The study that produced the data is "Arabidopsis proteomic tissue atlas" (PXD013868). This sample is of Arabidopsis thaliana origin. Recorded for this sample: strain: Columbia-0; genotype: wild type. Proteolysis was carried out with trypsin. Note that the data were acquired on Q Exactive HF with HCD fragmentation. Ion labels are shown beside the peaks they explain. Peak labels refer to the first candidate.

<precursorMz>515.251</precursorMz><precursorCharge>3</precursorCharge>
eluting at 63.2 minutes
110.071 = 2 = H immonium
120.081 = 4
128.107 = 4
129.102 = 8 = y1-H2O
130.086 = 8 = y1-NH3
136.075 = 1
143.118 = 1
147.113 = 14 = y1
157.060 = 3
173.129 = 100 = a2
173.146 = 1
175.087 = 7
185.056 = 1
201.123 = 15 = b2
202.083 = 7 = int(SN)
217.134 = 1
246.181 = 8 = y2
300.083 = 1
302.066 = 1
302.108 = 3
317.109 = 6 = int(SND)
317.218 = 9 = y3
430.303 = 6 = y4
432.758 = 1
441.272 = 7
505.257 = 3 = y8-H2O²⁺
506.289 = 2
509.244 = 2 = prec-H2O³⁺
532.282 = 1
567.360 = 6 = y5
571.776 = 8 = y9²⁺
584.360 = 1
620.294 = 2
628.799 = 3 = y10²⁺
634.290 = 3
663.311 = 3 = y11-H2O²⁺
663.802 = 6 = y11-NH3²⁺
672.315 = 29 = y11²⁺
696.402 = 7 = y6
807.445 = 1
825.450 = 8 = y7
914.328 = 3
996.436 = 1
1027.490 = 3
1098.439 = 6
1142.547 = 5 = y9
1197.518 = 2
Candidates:
1. SLSNDW(+15.99)EEHLAVK | medium